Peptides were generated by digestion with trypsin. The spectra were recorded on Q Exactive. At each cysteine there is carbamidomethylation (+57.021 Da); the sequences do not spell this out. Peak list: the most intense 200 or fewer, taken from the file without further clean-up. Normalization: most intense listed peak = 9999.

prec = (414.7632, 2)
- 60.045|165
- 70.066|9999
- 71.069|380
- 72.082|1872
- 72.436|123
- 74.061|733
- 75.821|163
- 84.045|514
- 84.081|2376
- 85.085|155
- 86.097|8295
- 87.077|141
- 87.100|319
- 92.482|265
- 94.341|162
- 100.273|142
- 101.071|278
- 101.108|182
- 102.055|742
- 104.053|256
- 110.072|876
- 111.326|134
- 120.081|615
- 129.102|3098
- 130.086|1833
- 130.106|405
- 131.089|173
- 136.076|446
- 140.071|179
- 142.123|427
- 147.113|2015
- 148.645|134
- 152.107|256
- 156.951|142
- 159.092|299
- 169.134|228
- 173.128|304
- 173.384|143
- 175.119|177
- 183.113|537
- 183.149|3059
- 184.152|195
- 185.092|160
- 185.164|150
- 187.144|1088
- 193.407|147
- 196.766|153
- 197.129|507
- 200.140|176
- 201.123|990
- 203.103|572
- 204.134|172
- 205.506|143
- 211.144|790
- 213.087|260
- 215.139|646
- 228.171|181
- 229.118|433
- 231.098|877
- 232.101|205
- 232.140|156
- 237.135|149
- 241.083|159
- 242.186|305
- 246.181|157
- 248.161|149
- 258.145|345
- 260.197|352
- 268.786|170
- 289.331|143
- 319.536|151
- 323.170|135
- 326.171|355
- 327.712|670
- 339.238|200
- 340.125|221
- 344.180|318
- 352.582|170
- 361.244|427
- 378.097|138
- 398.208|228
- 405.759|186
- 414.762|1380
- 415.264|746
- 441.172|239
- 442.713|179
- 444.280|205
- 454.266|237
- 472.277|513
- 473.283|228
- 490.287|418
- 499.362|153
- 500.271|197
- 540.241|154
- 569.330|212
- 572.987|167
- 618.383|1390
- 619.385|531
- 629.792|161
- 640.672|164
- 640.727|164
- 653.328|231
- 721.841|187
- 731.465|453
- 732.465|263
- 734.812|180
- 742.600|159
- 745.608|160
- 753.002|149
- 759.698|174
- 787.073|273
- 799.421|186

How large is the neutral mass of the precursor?
It is 827.512 Da, since (m/z − 1.00728) × 2 gives that value.

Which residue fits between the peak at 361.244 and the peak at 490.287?
gap=129.043; residue=glutamate (E); residue mass=129.043

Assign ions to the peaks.
y(1)+ +K 147.113 | y(2)+ +I 260.197 | y(3)+ +T 361.244 | y(4)+ +E 490.287 | b(2)+ +KI 242.186 | b(3)+ +P 339.238 | b(5)+ +ET 569.330 | y(1)-H2O+ 129.102 | y(1)-NH3+ 130.086 | y(4)-H2O+ 472.277 | y(4)-NH3++ 237.135 | a(1)+ 101.108 | precursor-H2O++ 405.759 | precursor++ 414.762 | int(IP-CO) 183.149 | int(TI-CO) 187.144 | int(TI-H2O) 197.129 | int(ET-CO) 203.103 | int(IP) 211.144 | int(ET-H2O) 213.087 | int(TI) 215.139 | int(ET) 231.098 | int(ETI-H2O) 326.171 | int(ETI) 344.180 | imm. P 70.066 | imm. T 74.061 | imm. E-H2O 84.045 | imm. K-NH3 84.081 | imm. L/I 86.097 | imm. E 102.055 | imm. P isotope 71.069 | imm. K-NH3 isotope 85.085 | imm. L/I isotope 87.100 | y(1)-H2O+ isotope 130.106 | y(1)-NH3+ isotope 131.089 | int(IP-CO) isotope 184.152 | int(ET) isotope 232.101 | precursor++ isotope 415.264 | y(4)-H2O+ isotope 473.283

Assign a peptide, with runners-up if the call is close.
* KIPETIK [95%]

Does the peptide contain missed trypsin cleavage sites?
The number of missed sites is 1: after K1.

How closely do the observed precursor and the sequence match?
The error is +0.2 ppm relative to the theoretical m/z of 414.7631.

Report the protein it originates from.
Exocyst complex component Sec8 (exoc4, A0A8C4I468), residues 311 to 317.

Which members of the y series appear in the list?
y1, y2, y3 and y4.